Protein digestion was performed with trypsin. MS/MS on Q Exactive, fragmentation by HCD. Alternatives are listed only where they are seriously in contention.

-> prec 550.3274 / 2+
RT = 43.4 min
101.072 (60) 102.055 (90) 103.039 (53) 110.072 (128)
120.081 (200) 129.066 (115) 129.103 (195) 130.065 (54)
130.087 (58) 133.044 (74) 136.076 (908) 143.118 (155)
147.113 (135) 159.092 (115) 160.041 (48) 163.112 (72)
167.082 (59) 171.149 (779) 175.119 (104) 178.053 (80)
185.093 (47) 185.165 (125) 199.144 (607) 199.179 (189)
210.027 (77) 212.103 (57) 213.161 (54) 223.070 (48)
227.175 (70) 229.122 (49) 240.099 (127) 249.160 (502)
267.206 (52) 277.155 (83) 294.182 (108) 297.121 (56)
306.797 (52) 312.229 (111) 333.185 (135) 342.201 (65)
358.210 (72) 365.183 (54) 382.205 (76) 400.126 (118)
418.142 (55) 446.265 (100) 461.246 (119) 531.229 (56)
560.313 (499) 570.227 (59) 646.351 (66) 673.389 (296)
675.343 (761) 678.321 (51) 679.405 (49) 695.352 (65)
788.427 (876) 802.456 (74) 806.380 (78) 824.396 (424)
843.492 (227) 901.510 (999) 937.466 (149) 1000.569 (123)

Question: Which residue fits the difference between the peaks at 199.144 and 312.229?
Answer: Here the gap is 113.085, a match for leucine or isoleucine (L/I) with its residue mass of 113.084.

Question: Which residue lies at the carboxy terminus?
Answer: R = arginine.

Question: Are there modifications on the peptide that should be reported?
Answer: Negative.

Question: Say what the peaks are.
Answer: 175.119: y1, 333.185: y3, 461.246: y4, 560.313: y5, 675.343: y6, 788.427: y7, 901.510: y8, 1000.569: y9, 199.144: b2, 312.229: b3, 171.149: a2, 185.165: int VI-CO, 199.179: int IL-CO, 213.161: int VI, 227.175: int IL, 342.201: int ILD, 101.072: immonium Q

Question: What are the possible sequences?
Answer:
#1 VVILDVQGTR (confidence 0.99)

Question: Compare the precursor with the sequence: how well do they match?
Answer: The theoretical m/z is 550.3271, which gives an error of +0.5 ppm.

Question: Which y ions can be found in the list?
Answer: y1, y3, y4, y5, y6, y7, y8 and y9.

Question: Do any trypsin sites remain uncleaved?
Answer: No missed cleavages.